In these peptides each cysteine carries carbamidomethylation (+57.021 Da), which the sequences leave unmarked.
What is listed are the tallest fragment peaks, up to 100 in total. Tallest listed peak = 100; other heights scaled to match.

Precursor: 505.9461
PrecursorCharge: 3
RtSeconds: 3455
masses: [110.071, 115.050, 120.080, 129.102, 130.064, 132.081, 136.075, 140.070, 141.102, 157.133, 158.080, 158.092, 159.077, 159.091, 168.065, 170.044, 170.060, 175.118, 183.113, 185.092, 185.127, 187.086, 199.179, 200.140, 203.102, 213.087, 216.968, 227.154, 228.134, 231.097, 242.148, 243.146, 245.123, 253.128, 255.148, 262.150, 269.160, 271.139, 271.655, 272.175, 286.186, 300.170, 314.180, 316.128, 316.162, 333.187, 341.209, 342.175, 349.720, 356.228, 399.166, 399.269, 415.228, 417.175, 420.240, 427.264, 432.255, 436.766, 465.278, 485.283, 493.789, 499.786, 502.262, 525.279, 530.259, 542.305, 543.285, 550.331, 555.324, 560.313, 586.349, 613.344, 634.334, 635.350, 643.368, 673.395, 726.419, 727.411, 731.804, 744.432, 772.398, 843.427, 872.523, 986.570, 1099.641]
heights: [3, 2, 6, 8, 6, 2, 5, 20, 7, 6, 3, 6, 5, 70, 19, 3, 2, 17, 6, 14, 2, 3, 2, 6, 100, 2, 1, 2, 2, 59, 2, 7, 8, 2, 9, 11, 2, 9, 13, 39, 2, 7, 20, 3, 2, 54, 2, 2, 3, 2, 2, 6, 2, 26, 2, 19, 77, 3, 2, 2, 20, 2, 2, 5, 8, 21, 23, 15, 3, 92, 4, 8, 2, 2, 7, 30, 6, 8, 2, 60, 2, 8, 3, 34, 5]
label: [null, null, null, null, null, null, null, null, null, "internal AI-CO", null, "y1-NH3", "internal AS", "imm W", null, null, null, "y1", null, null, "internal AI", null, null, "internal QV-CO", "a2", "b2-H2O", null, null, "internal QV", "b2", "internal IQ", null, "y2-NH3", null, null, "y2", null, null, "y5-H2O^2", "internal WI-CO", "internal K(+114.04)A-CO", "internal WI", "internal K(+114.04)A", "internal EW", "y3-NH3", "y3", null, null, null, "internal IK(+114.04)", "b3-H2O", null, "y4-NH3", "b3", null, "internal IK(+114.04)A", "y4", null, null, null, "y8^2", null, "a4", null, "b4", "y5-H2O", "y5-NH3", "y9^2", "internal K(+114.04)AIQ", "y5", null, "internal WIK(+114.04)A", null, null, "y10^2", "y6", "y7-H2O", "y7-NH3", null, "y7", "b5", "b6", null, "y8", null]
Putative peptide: TEWIK(+114.04)AIQVASR
ID confidence: almost certain
PTMs: a diglycine remnant of ubiquitin on K5
Elemental formula: C67H110N20O20
Monoisotopic mass: 1514.8205 Da
Error: -2.7 ppm
Share of listed intensity explained: 83%
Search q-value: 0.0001
Source protein: Pleckstrin (Plek, Q9JHK5)
Position in protein: 336-347
Protein's organism: Mus musculus
Neutral mass: 1514.816 Da
Order taken from the database: T1-E2

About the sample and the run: The sample material stems from Mus musculus. The sample: material: macrophages; treatment: vehicle (PBS); extract: K-ε-GG ubiquitin remnant peptide enrichment. The proteins were cleaved with trypsin. Instrument: Q Exactive, HCD.